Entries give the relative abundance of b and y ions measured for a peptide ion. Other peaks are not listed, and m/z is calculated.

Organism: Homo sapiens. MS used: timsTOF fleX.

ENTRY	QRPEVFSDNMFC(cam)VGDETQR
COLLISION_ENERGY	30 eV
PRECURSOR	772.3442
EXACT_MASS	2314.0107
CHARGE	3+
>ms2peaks
285.167/2 <b2>|303.178/8 <y2>|305.669/4 <b5 2+>|379.203/3 <b6 2+>|402.696/2 <y7 2+>|404.225/4 <y3>|422.719/1 <b7 2+>|480.233/5 <b8 2+>
482.711/14 <y8 2+>|511.262/4 <b4>|533.268/12 <y4>|537.254/27 <b9 2+>|556.245/13 <y9 2+>|602.774/40 <b10 2+>|610.331/1 <b5>|621.766/2 <y10 2+>
648.295/14 <y5>|676.309/29 <b11 2+>|678.787/11 <y11 2+>|705.316/100 <y6>|736.301/3 <y12 2+>|756.324/29 <b12 2+>|757.399/6 <b6>|779.817/5 <y13 2+>
804.385/43 <y7>|805.858/35 <b13 2+>|834.369/13 <b14 2+>|844.431/4 <b7>|853.351/6 <y14 2+>|891.882/6 <b15 2+>|902.885/1 <y15 2+>|956.404/5 <b16 2+>
959.458/4 <b8>|964.415/46 <y8>|967.406/7 <y16 2+>|1006.927/5 <b17 2+>|1015.933/5 <y17 2+>|1070.957/4 <b18 2+>|1073.501/6 <b9>|1111.484/23 <y9>
1204.542/11 <b10>|1242.524/1 <y10>|1351.610/4 <b11>|1356.567/1 <y11>|1471.594/2 <y12>|1511.641/4 <b12>|1558.626/2 <y13>|1610.709/1 <b13>

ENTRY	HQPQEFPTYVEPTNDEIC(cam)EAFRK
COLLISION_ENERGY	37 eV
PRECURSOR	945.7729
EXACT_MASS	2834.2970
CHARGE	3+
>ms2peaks
266.125/36 <b2>|526.763/52 <y8 2+>|614.293/100 <b10 2+>|620.279/25 <b5>|767.347/17 <b6>|810.393/30 <y6>|965.448/17 <b8>|1013.463/34 <b17 2+>
1034.986/34 <y17 2+>|1128.511/17 <b9>|1227.579/6 <b10>|1267.052/20 <b21 2+>|1285.597/48 <y21 2+>|1479.690/18 <y12>

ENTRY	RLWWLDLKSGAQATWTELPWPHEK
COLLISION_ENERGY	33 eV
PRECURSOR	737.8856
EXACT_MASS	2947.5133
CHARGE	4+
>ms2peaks
397.203/27 <y6 2+>|413.214/27 <y3>|453.745/31 <y7 2+>|456.272/21 <b3>|492.277/38 <b7 2+>|510.267/19 <y4>|568.790/22 <y9 2+>|599.840/28 <b9 2+>
642.351/24 <b4>|661.830/22 <y10 2+>|663.870/24 <b11 2+>|696.346/26 <y5>|712.354/24 <y11 2+>|727.899/24 <b12 2+>|755.435/9 <b5>|763.417/17 <b13 2+>
793.399/100 <y6>|813.941/22 <b14 2+>|847.420/28 <y14 2+>|870.462/50 <b6>|906.483/35 <y7>|906.981/21 <b15 2+>|919.447/44 <y16 2+>|957.505/19 <b16 2+>
983.546/18 <b7>|1022.026/34 <b17 2+>|1035.526/35 <y8>|1078.568/26 <b18 2+>|1127.094/22 <b19 2+>|1136.573/18 <y9>|1220.134/21 <b20 2+>|1322.653/15 <y10>
1401.711/7 <b23 2+>

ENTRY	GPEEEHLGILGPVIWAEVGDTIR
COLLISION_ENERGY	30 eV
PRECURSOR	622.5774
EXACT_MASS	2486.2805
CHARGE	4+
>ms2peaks
395.209/42 <y7 2+>|396.680/100 <b7 2+>|481.733/68 <b9 2+>|504.278/42 <y4>|538.275/69 <b10 2+>|542.209/20 <b5>|561.299/94 <y5>|566.785/62 <b11 2+>
615.312/46 <b12 2+>|660.367/75 <y6>|664.846/53 <b13 2+>|721.388/56 <b14 2+>|789.410/52 <y7>|792.352/46 <b7>|814.428/42 <b15 2+>|860.447/46 <y8>
914.467/19 <b17 2+>|1046.526/21 <y9>|1075.542/82 <b10>|1132.563/58 <b11>|1441.769/67 <b14>

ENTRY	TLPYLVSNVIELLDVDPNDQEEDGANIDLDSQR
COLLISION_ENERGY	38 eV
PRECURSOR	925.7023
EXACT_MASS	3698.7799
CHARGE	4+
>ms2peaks
390.210/66 <y3>|475.255/15 <b4>|505.237/44 <y4>|516.259/56 <y9 2+>|544.770/77 <y10 2+>|588.339/97 <b5>|618.321/36 <y5>|666.805/52 <y12 2+>
687.408/35 <b6>|731.326/50 <y13 2+>|733.348/100 <y6>|774.440/10 <b7>|795.356/56 <y14 2+>|846.432/52 <y7>|958.417/63 <y17 2+>|960.474/18 <y8>
987.551/44 <b9>|1015.930/66 <y18 2+>|1065.464/25 <y19 2+>|1100.635/56 <b10>|1122.978/69 <y20 2+>|1179.520/52 <y21 2+>|1203.560/31 <y11>|1229.678/72 <b11>
1236.062/66 <y22 2+>|1332.603/23 <y12>|1455.846/13 <b13>

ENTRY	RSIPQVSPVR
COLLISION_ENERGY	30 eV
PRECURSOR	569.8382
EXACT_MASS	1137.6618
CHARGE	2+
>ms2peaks
357.224/100 <b3>|371.240/73 <y3>|454.277/71 <b4>|458.272/33 <y4>|681.404/62 <b6>|685.399/52 <y6>|768.436/66 <b7>|782.452/96 <y7>
982.568/11 <y9>